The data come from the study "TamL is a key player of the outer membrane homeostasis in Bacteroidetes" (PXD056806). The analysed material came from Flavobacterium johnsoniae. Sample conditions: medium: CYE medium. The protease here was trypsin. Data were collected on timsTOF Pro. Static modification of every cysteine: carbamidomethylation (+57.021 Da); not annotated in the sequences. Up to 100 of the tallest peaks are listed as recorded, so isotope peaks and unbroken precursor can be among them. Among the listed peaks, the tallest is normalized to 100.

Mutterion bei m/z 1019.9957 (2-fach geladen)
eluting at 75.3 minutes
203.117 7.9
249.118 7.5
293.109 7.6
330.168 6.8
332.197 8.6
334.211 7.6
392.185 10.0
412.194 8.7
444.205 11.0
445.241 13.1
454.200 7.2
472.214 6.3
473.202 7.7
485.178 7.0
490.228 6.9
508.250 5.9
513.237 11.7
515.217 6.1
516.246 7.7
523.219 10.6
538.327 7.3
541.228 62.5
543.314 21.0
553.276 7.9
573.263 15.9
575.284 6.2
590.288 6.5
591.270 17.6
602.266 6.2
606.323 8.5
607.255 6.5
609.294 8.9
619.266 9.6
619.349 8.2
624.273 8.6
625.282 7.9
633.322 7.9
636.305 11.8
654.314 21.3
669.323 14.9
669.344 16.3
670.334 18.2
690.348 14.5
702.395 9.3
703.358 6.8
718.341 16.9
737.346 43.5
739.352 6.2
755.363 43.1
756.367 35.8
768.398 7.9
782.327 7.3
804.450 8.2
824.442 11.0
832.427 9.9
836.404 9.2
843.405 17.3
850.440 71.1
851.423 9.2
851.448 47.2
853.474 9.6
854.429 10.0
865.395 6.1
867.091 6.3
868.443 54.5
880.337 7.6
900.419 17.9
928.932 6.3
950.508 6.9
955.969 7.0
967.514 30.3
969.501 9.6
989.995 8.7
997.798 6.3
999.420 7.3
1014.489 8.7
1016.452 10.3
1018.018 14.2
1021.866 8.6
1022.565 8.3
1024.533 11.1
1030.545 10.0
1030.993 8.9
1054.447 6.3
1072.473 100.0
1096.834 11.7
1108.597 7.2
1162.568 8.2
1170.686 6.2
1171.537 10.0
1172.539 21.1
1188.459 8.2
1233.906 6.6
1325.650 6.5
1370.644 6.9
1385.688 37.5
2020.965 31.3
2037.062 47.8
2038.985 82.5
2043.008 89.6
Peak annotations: 392.185 y3-NH3, 412.194 b3, 513.237 a4, 523.219 b4-H2O, 541.228 b4, 636.305 b5-H2O, 654.314 b5, 669.344 y5, 737.346 b6-H2O, 739.352 y6-NH3, 755.363 b6, 756.367 b6 13C, 843.405 y7, 850.440 b7-H2O, 851.448 b7-H2O 13C, 868.443 b7, 900.419 y8, 967.514 b8, 1024.533 b9, 1054.447 y10-H2O, 1072.473 y10, 1171.537 y11, 1370.644 b13, 1385.688 y13, 2038.985 prec
Candidate: TFYEITIVGDGSSPYSFR
Posterior probability: 0.99
Other contenders: none found
Chemical formula: C94H135N21O30; Calculated monoisotopic mass: 2037.9684 Da; Share of listed intensity explained: 48%; Backbone bonds with an ion: 10 of 17; From protein: Tetratricopeptide repeat protein (SAMN05444388_109159, A0A1M5S7X6); Taxon: Flavobacterium johnsoniae